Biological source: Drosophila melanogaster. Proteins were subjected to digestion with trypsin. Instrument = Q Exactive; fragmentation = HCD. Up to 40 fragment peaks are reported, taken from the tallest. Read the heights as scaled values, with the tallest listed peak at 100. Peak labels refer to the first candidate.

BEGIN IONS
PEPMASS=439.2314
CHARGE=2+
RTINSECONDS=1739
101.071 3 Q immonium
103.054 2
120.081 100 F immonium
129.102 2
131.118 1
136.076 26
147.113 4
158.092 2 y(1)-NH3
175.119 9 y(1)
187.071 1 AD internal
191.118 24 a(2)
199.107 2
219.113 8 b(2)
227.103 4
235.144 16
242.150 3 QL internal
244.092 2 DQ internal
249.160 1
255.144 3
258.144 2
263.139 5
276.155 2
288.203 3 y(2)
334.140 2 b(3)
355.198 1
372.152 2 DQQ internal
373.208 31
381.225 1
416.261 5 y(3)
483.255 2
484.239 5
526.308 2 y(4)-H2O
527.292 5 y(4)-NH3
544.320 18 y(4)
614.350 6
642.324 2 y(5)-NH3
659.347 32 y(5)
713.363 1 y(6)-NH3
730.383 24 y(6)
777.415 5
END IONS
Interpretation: FADQQLR (99%)
Mods: none | Molecular formula: C38H60N12O12 | Mass error: +3.3 ppm | Share of listed intensity explained: 67% | Backbone bonds with an ion: 6 of 6 | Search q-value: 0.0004 | Observed mass: 876.448 Da | Residues the ladder does not order: none